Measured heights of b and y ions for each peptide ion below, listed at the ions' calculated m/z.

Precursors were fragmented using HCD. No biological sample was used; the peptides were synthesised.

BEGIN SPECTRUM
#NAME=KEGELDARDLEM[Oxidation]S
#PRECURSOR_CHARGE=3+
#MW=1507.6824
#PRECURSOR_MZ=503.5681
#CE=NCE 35
mz	INTENSITY	label
106.050	37	y(1)
253.085	20	y(2)
258.145	9	b(2)
279.150	1	b(5)++
315.166	2	b(3)
336.664	2	b(6)++
382.128	1	y(3)
444.209	12	b(4)
450.233	4	b(8)++
507.746	50	b(9)++
557.293	9	b(5)
564.288	52	b(10)++
628.810	100	b(11)++
672.320	27	b(6)
702.327	8	b(12)++
1014.485	1	b(9)
1127.569	1	b(10)
1256.612	1	b(11)
END SPECTRUM

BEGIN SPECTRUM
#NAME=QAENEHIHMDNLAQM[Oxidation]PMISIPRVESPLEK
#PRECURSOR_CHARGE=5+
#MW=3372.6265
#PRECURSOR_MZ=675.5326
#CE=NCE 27
mz	INTENSITY	label
147.113	7	y(1)
200.103	5	b(2)
276.155	5	y(2)
478.214	1	b(12)+++
486.292	3	y(4)
501.893	4	b(13)+++
527.798	4	y(9)++
532.632	17	y(14)+++
544.579	7	b(14)+++
581.644	5	y(15)+++
593.591	7	b(15)+++
624.330	3	y(16)+++
627.856	18	y(11)++
660.275	13	b(11)++
684.398	29	y(12)++
716.817	17	b(12)++
749.919	9	y(13)++
752.336	24	b(13)++
798.445	100	y(14)++
816.365	17	b(14)++
871.963	11	y(15)++
889.883	4	b(15)++
1054.589	4	y(9)
1254.705	2	y(11)
END SPECTRUM

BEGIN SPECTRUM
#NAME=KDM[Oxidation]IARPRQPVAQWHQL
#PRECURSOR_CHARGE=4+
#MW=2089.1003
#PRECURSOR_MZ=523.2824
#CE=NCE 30
mz	INTENSITY	label
132.102	14	y(1)
244.129	8	b(2)
260.160	34	y(2)
366.197	8	b(6)++
371.538	3	b(9)+++
397.219	10	y(3)
436.912	6	b(11)+++
460.591	5	b(12)+++
492.774	7	b(8)++
503.277	100	b(13)+++
505.948	3	y(12)+++
565.303	18	b(14)+++
583.299	18	y(4)
610.990	57	b(15)+++
616.333	9	y(15)+++
653.676	5	b(16)+++
654.676	73	y(16)+++
680.368	6	y(11)++
690.382	4	b(12)++
711.357	4	y(5)
754.412	25	b(13)++
782.394	9	y(6)
847.451	28	b(14)++
END SPECTRUM

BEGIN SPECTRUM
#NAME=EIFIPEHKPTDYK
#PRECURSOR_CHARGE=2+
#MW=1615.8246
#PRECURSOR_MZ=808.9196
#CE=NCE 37
mz	INTENSITY	label
147.113	11	y(1)
243.134	100	b(2)
310.176	27	y(2)
390.202	30	b(3)
425.203	8	y(3)
557.780	9	y(9)++
623.304	71	y(5)
751.398	14	y(6)
888.457	11	y(7)
1114.553	42	y(9)
END SPECTRUM

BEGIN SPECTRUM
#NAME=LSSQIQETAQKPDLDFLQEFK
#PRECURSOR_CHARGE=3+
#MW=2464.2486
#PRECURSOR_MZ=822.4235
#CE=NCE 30
mz	INTENSITY	label
147.113	8	y(1)
201.123	42	b(2)
288.155	2	b(3)
294.181	30	y(2)
406.221	2	y(6)++
416.214	36	b(4)
423.224	11	y(3)
529.298	14	b(5)
551.282	16	y(4)
626.316	13	y(10)++
657.357	4	b(6)
664.366	10	y(5)
690.364	22	y(11)++
754.393	5	y(12)++
786.399	4	b(7)
789.912	15	y(13)++
811.435	22	y(6)
840.436	33	y(14)++
887.447	5	b(8)
904.957	43	y(15)++
926.462	14	y(7)
968.986	70	y(16)++
1025.528	67	y(17)++
1039.546	14	y(8)
1086.543	6	b(10)
1086.545	6	b(19)++
1089.557	13	y(18)++
1133.073	36	y(19)++
1154.573	7	y(9)
1176.589	39	y(20)++
1251.626	100	y(10)
1379.721	15	y(11)
1507.779	3	y(12)
1578.816	4	y(13)
1679.864	3	y(14)
END SPECTRUM

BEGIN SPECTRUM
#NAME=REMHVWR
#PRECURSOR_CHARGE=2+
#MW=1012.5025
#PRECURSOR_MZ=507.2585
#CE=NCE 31
mz	INTENSITY	label
175.119	100	y(1)
277.629	9	b(4)++
286.151	13	b(2)
361.198	11	y(2)
417.191	5	b(3)
420.203	15	b(6)++
460.267	10	y(3)
554.250	30	b(4)
597.326	14	y(4)
653.319	49	b(5)
728.366	31	y(5)
839.398	42	b(6)
857.409	39	y(6)
END SPECTRUM

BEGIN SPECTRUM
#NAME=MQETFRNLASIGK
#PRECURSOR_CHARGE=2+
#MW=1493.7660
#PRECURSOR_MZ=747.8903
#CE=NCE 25
mz	INTENSITY	label
147.113	32	y(1)
204.134	100	y(2)
260.106	26	b(2)
317.218	29	y(3)
404.250	52	y(4)
589.785	33	b(10)++
1020.493	40	b(8)
1091.530	51	b(9)
1178.562	62	b(10)
1235.674	20	y(11)
1291.646	70	b(11)
1348.668	22	b(12)
END SPECTRUM

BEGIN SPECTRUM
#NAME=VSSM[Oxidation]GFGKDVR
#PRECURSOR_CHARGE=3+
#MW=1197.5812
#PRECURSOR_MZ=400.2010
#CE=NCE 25
mz	INTENSITY	label
175.119	3	y(1)
187.108	9	b(2)
195.111	1	y(3)++
259.158	1	y(4)++
274.187	61	y(2)
287.669	1	y(5)++
361.203	1	y(6)++
389.214	3	y(3)
389.714	4	y(7)++
463.232	9	y(8)++
478.197	1	b(5)
506.748	37	y(9)++
512.742	1	b(10)++
517.309	1	y(4)
550.264	100	y(10)++
574.331	8	y(5)
721.399	2	y(6)
778.421	11	y(7)
925.456	1	y(8)
END SPECTRUM

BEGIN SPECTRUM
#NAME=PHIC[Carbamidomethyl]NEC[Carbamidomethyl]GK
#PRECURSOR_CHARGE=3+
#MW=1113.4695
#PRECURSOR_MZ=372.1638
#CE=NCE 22
mz	INTENSITY	label
147.113	13	y(1)
204.134	23	y(2)
235.119	100	b(2)
364.165	59	y(3)
376.163	17	b(6)++
493.208	55	y(4)
508.234	20	b(4)
607.250	21	y(5)
622.277	18	b(5)
END SPECTRUM

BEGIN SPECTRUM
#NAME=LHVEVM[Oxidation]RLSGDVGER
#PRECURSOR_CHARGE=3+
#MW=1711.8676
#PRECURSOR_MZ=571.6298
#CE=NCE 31
mz	INTENSITY	label
175.119	9	y(1)
251.150	89	b(2)
350.219	19	b(3)
361.183	1	y(3)
363.186	1	b(6)++
460.251	35	y(4)
479.261	3	b(4)
494.762	3	y(9)++
568.280	3	y(10)++
575.278	1	y(5)
578.330	1	b(5)
617.814	9	y(11)++
627.319	3	b(11)++
632.300	3	y(6)
682.335	38	y(12)++
705.364	1	b(13)++
731.870	100	y(13)++
800.399	7	y(14)++
832.416	4	y(8)
END SPECTRUM